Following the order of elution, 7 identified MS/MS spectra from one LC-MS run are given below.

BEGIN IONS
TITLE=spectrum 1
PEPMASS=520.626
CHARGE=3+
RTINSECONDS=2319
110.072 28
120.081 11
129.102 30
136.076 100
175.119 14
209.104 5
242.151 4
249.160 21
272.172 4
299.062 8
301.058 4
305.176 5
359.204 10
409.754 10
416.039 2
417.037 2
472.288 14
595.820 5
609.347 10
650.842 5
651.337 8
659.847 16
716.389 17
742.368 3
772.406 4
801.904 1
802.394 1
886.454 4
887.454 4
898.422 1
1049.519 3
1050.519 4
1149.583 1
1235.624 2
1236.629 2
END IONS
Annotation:
mz,ion
175.119,y1 +R
409.754,y6++
595.820,y9++ +EQD
659.847,y10++ +Q
716.389,y11++ +I
742.368,b6
650.842,y10-H2O++
651.337,y10-NH3++
120.081,imm F
Match: KIQEQDIINFRR
Probability correct: 0.90
PTMs: none
Calculated mass: 1558.8580 Da
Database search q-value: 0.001
Taxon: Mus musculus
Precursor neutral mass: 1558.856 Da

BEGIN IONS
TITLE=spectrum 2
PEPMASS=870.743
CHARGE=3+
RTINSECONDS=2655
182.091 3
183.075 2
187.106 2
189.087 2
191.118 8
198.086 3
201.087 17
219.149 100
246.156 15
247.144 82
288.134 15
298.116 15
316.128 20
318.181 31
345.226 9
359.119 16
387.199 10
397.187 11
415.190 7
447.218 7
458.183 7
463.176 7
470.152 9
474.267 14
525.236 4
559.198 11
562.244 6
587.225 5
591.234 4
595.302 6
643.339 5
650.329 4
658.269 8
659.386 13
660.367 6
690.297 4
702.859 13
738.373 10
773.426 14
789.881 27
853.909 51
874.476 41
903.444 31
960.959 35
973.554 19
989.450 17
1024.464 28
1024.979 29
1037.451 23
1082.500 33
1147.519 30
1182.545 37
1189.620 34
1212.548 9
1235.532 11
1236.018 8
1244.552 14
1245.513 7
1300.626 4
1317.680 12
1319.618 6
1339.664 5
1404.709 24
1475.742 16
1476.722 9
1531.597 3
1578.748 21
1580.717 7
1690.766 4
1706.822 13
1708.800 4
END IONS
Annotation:
mz,ion
246.156,y2 +AR
345.226,y3 +V
474.267,y4 +E
659.386,y6 +GK
773.426,y7 +N
874.476,y8 +T
973.554,y9 +V
1189.620,y11 +SE
1317.680,y12 +Q
1404.709,y13 +S
702.859,y13++
1475.742,y14 +A
738.373,y14++
1578.748,y15 +C
789.881,y15++
1706.822,y16 +Q
853.909,y16++
903.444,y17++ +V
960.959,y18++ +D
1024.979,y19++ +Q
1082.500,y20++ +D
1182.545,y22++ +AE
247.144,b2 +VF
318.181,b3 +A
447.218,b4 +E
562.244,b5 +D
650.329,y12-H2O++
219.149,a2
183.075,internal-AE-H2O
201.087,internal-AE
359.119,internal-DQD
Match: VFAEDQDVQCASQSEVTNGKEVAR
Probability correct: 0.99
PTMs: none
Calculated mass: 2609.2028 Da
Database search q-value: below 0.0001
Taxon: Mus musculus
Precursor neutral mass: 2609.207 Da

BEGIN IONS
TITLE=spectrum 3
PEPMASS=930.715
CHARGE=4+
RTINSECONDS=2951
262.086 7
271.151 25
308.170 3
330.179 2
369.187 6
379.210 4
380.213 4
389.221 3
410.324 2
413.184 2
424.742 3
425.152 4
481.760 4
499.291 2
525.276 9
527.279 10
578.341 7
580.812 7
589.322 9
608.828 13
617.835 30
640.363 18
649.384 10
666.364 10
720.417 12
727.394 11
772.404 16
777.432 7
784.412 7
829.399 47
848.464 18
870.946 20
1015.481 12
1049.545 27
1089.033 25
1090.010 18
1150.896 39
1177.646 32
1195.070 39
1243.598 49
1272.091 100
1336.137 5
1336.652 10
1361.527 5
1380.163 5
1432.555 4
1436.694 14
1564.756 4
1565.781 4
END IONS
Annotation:
mz,ion
870.946,y17++
1015.481,y20++ +SSD
1089.033,y21++ +F
1195.070,y23++ +PD
1243.598,y24++ +P
829.399,y24+++
1272.091,y25++ +G
1336.137,y26++ +K
1436.694,y28++ +NS
271.151,b2 +NR
578.341,b5 +PPL
649.384,b6 +A
720.417,b7 +A
777.432,b8 +G
389.221,b8++
848.464,b9 +A
424.742,b9++
481.760,b10++ +N
1049.545,b11 +S
525.276,b11++
1177.646,b12 +K
589.322,b12++
617.835,b13++ +G
666.364,b14++ +P
772.404,b16++ +PD
308.170,y7-H2O++
380.213,b8-H2O++
580.812,b12-NH3++
608.828,b13-H2O++
330.179,internal-NSK
Match: NRPPLAAGANSKGPPDFSSDEEREPTPVLGSGASVGR
Probability correct: 0.90
PTMs: none
Calculated mass: 3718.8299 Da
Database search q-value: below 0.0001
Taxon: Mus musculus
Precursor neutral mass: 3718.831 Da

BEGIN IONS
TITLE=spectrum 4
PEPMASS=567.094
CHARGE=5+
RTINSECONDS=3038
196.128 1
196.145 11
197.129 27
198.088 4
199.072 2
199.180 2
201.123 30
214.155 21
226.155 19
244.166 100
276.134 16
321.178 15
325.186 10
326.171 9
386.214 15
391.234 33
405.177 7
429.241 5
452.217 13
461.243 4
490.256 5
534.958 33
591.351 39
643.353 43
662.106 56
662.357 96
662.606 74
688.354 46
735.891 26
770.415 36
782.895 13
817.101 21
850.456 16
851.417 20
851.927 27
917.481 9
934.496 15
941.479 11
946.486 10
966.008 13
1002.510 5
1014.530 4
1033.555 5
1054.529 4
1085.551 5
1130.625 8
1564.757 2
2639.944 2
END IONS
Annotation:
mz,ion
244.166,y2 +PK
391.234,y3 +F
591.351,y5 +SL
934.496,y8 +QSQ
1033.555,y9 +V
1130.625,y10 +P
1564.757,b14
782.895,b14++
851.417,b15++ +H
226.155,y2-H2O
917.481,y8-NH3
325.186,internal-PVQ
405.177,internal-FQE
851.927,b15++ 13C
Match: GSFQEVHRPPGLQMHPVQSQSLFPK
Probability correct: 0.90
PTMs: none
Calculated mass: 2830.4337 Da
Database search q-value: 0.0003
Taxon: Mus musculus
Precursor neutral mass: 2830.434 Da

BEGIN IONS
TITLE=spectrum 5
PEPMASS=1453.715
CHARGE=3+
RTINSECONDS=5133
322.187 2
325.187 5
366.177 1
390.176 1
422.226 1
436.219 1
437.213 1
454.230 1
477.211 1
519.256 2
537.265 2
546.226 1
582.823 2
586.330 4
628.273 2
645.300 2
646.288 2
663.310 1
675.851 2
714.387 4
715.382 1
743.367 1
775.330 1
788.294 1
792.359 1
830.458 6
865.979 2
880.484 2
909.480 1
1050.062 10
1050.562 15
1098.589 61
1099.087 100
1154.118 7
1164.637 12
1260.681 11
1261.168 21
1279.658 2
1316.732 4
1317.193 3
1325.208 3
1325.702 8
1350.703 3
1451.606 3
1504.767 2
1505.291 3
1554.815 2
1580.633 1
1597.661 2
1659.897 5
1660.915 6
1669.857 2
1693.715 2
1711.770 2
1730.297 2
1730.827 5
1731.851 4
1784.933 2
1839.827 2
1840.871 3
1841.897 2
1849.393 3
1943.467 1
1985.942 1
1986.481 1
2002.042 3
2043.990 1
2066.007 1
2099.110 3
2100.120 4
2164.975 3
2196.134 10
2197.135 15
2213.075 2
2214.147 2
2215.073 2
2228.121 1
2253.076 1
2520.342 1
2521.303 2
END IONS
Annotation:
mz,ion
422.226,y4
880.484,y8
1164.637,y10 +QR
582.823,y10++
1279.658,y11 +D
1350.703,y12 +A
675.851,y12++
1659.897,y15 +PLV
830.458,y15++
865.979,y16++ +A
909.480,y17++ +S
2002.042,y19 +PS
2099.110,y20 +P
1050.062,y20++
2196.134,y21 +P
1098.589,y21++
2520.342,y24 +PVQ
1260.681,y24++
1325.208,y25++ +E
390.176,b3 +FQN
477.211,b4 +S
663.310,b6 +SV
792.359,b7 +E
1597.661,b14
1839.827,b16 +IE
1154.118,y22-NH3++
546.226,b5-H2O
645.300,b6-H2O
646.288,b6-NH3
775.330,b7-NH3
1580.633,b14-NH3
1693.715,b15-NH3
1731.851,b32-NH3++
325.187,internal-PVQ
454.230,internal-EPVQ
537.265,internal-PPPSSA
1050.562,y20++ 13C
1099.087,y21++ 13C
1325.702,y25++ 13C
2100.120,y20 13C
2197.135,y21 13C
Match: FQNSSVEDDDDVVFIEPVQPPPSSAPLVADQRPITFTSSK
Probability correct: 0.90
PTMs: none
Calculated mass: 4358.1230 Da
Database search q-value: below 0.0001
Taxon: Mus musculus
Precursor neutral mass: 4358.123 Da

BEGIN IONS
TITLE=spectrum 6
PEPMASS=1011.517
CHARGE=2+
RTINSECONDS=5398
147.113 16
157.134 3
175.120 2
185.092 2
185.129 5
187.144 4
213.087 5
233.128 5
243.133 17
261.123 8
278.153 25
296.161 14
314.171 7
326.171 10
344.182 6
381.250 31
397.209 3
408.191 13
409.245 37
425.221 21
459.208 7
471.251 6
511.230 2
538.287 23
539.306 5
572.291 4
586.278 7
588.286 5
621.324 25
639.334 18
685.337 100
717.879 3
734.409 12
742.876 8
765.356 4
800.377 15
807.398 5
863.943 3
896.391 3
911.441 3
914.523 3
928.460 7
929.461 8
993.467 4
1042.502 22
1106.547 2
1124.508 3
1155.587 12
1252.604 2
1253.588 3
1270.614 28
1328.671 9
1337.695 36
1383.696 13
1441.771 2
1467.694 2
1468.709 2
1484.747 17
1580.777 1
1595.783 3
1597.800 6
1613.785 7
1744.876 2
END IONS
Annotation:
mz,ion
147.113,y1 +K
278.153,y2 +M
425.221,y3 +F
588.286,y4 +Y
685.337,y5 +P
928.460,y7 +KD
1042.502,y8 +N
1155.587,y9 +I
1270.614,y10 +D
1383.696,y11 +I
1484.747,y12 +T
742.876,y12++
1613.785,y13 +E
807.398,y13++
863.943,y14++ +L
296.161,b3 +(-17.03)-QLA
409.245,b4 +L
538.287,b5 +E
639.334,b6 +T
1337.695,b12
717.879,b13++ +P
1597.800,b14 +Y
1744.876,b15 +F
408.191,y3-NH3
911.441,y7-NH3
1252.604,y10-H2O
1253.588,y10-NH3
1595.783,y13-H2O
621.324,b6-H2O
734.409,b7-H2O
1580.777,b14-NH3
929.461,b16-H2O++
381.250,a4
157.134,internal-LA-CO
185.092,internal-DP-CO
185.129,internal-LA
213.087,internal-DP
233.128,internal-PY-CO
243.133,internal-LE
261.123,internal-PY
314.171,internal-ALE
326.171,internal-LET-H2O
344.182,internal-LET
459.208,internal-ETID
Match: (-17.03)-QLALETIDINKDPYFMK
Probability correct: 0.99
PTMs: cyclisation to pyroglutamate on the N-terminus
Calculated mass: 2021.0180 Da
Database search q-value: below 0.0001
Taxon: Mus musculus
Precursor neutral mass: 2021.019 Da

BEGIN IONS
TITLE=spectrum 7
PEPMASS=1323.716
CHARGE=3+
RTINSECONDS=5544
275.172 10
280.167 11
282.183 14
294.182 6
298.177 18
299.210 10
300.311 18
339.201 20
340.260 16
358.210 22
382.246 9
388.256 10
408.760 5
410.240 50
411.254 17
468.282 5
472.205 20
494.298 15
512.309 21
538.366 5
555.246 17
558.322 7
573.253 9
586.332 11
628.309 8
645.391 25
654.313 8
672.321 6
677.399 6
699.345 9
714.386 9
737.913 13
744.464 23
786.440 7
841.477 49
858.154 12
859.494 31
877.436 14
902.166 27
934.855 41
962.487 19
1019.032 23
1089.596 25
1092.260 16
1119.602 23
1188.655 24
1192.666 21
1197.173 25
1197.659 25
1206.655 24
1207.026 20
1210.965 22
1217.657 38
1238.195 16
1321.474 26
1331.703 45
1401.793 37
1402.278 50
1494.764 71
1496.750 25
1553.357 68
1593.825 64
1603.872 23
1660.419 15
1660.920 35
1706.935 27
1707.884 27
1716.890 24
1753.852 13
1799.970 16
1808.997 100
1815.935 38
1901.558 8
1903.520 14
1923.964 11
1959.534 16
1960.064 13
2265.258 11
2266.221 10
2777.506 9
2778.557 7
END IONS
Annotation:
mz,ion
275.172,y2 +QK
388.256,y3 +L
645.391,y6 +GSL
744.464,y7 +V
859.494,y8 +D
1089.596,y10 +MV
1217.657,y12 +GA
1331.703,y13 +N
1494.764,y14 +Y
1593.825,y15 +V
1706.935,y16 +I
1496.750,y28++
340.260,b3 +LLL
538.366,b5 +PT
1188.655,b22++
1238.195,b23++ +V
841.477,y8-H2O
1707.884,y32-NH3++
1903.520,b36-NH3++
472.205,internal-EENV
Match: LLLPTPTIKQESKDGEENVGLIVYNGAMVDVGSLLQK
Probability correct: 0.90
PTMs: none
Calculated mass: 3968.1180 Da
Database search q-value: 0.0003
Taxon: Mus musculus
Precursor neutral mass: 3968.126 Da

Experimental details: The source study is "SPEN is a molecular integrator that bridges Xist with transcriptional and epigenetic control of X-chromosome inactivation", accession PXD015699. Organism of origin: Mus musculus. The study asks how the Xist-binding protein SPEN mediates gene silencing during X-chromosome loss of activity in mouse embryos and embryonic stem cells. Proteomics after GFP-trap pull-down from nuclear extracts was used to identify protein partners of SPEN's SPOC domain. Conditions of this sample: material: nuclear extract; extract: GFP-trap immunoprecipitate. Proteolysis: trypsin. Acquisition details: instrument Q Exactive HF-X, fragmentation HCD.